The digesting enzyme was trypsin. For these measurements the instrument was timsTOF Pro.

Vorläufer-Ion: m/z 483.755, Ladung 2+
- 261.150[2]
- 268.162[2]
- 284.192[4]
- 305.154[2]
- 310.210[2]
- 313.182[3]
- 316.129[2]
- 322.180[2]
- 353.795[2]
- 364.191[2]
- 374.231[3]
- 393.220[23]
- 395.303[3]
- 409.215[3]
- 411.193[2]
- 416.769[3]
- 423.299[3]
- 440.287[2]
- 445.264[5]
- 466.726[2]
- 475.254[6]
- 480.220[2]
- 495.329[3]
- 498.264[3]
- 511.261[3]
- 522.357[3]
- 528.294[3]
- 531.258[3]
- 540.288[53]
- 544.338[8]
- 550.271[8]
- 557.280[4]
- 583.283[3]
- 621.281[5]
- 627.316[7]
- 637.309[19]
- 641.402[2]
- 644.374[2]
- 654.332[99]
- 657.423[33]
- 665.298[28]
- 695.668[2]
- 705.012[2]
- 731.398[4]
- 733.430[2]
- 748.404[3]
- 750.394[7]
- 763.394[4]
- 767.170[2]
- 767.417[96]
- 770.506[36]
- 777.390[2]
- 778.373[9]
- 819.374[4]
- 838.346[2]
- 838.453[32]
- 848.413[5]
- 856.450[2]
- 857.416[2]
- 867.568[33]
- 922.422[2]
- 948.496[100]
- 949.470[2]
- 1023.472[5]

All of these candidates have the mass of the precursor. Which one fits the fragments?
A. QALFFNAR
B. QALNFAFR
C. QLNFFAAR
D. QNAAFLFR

Choose B, QALNFAFR. b and y ion matches: 4 for A, 6 for B, 1 for C and 1 for D.

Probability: 99%
Ions assigned:
654.332  y5
767.417  y6
540.288  y4
838.453  y7
393.220  y3
637.309  y5-NH3
750.394  y6-NH3
627.316  b6-H2O
475.254  prec-NH3^2
313.182  b3
409.215  b4-H2O
480.220  internal NFAF
305.154  y2-NH3
322.180  y2